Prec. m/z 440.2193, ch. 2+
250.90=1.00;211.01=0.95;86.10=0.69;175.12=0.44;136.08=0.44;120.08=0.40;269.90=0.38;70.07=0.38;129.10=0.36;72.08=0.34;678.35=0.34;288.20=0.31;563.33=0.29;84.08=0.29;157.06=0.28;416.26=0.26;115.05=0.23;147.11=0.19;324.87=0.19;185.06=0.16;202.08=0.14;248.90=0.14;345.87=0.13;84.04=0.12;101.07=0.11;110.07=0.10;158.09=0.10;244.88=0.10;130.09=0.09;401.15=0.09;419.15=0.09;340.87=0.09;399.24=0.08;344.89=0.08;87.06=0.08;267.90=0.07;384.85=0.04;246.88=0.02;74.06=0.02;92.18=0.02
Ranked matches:
1. NSDFQLR (prob. 99%)
Mods: none | Molecular formula: C37H58N12O13 | Protein match: F2J6.8 protein (F2J6.8, Q9MA73) | Order not fixed by the main ion series: N1-S2
Matched peaks:
84.04: imm(Q-NH3)
86.10: imm(L/I)
87.06: a(1)
101.07: imm(Q)
120.08: imm(F)
158.09: y(1)-NH3
175.12: y(1)
185.06: b(2)-NH3
202.08: b(2)
288.20: y(2)
399.24: y(3)-NH3
416.26: y(3)
563.33: y(4)
678.35: y(5)

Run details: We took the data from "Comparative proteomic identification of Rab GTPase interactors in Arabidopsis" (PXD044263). Sample source (organism): Arabidopsis thaliana. Sample conditions: strain: Col-0; material: roots; treatment: naphthyl acetic acid; dose: 5 µM; time: 3 days after treatment (17 days growth); medium: 0.3x Murashige and Skoog, 1% sucrose, liquid; extract: anti-GFP co-immunoprecipitation of crosslinked microsomes. Digestion of the proteins employed trypsin. Analysis was carried out on Q Exactive.